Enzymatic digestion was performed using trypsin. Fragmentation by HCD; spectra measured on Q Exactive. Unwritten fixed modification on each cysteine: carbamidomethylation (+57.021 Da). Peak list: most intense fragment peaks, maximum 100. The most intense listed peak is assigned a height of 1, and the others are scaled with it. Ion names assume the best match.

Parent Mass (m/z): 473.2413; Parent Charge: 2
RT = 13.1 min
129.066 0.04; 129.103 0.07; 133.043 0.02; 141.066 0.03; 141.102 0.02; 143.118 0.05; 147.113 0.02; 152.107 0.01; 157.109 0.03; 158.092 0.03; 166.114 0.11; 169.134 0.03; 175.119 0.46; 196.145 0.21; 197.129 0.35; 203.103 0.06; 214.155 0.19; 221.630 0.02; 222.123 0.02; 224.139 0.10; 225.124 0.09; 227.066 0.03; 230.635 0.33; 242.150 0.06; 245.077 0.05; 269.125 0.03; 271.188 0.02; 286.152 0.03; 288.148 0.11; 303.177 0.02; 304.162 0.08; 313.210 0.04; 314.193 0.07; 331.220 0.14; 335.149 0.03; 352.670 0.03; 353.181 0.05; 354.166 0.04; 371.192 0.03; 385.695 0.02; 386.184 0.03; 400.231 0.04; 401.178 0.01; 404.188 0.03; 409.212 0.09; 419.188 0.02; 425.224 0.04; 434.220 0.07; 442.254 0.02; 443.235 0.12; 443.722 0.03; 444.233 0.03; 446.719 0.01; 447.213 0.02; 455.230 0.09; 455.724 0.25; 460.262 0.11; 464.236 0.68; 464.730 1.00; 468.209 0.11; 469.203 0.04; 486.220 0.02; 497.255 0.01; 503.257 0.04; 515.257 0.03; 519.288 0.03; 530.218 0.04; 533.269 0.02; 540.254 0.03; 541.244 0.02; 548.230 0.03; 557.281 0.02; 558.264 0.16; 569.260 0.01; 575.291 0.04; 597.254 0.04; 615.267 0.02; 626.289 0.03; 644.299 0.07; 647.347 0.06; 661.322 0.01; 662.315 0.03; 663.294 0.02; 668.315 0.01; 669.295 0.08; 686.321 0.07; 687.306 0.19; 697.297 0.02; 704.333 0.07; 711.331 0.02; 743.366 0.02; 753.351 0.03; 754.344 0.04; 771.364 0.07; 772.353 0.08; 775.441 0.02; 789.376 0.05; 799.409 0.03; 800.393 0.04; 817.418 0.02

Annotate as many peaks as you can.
{"175.12": "y_1 +R", "331.22": "y_2 +R", "460.26": "y_3 +E", "575.29": "y_4 +D", "288.15": "y_4++", "704.33": "y_5 +E", "352.67": "y_5++", "817.42": "y_6 +L", "409.21": "y_6++", "242.15": "b_2 +QL", "371.19": "b_3 +E", "486.22": "b_4 +D", "615.27": "b_5 +E", "771.36": "b_6 +R", "386.18": "b_6++", "157.11": "y_1-H2O", "158.09": "y_1-NH3", "313.21": "y_2-H2O", "314.19": "y_2-NH3", "442.25": "y_3-H2O", "443.24": "y_3-NH3", "557.28": "y_4-H2O", "558.26": "y_4-NH3", "686.32": "y_5-H2O", "687.31": "y_5-NH3", "799.41": "y_6-H2O", "800.39": "y_6-NH3", "224.14": "b_2-H2O", "225.12": "b_2-NH3", "353.18": "b_3-H2O", "354.17": "b_3-NH3", "468.21": "b_4-H2O", "597.25": "b_5-H2O", "753.35": "b_6-H2O", "754.34": "b_6-NH3", "214.16": "a_2", "743.37": "a_6", "464.24": "p-H2O++", "464.73": "p-NH3++", "227.07": "ED-H2O internal", "245.08": "ED internal", "286.15": "ER internal", "401.18": "DER internal", "530.22": "EDER internal"}

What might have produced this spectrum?
QLEDERR
Estimated probability: 99%

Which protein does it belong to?
Paralemmin-1 (PALM, O75781), residues 34 to 40.